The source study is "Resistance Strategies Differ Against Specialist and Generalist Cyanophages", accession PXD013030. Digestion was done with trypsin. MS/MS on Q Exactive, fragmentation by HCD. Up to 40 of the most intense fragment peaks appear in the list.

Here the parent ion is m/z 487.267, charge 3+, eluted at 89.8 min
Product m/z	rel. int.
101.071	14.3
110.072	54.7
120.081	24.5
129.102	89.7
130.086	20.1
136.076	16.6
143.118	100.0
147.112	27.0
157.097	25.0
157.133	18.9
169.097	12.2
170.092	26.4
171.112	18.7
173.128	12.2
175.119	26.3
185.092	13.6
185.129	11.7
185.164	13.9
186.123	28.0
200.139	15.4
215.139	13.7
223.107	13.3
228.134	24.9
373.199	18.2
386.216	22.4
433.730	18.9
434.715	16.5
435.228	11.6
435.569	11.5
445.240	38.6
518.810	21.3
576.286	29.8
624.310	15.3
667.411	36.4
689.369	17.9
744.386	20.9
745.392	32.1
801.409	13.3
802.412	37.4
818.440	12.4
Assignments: y1 at 147.112 | y5 at 445.240 | y6 at 576.286 | y7 at 689.369 | b2 at 157.097 | b8^2+ at 386.216 | y1-NH3 at 130.086 | a2 at 129.102 | imm H at 110.072
Plausible peptides: {"VGHAIVGHLMPGGSK": "85%"}
Elemental formula: C64H106N20O17S
Bonds covered: 5 of 14
Termini: one end was not made by the enzyme
Residues whose order the peaks leave open: V1-G2, H3-H8, P11-S14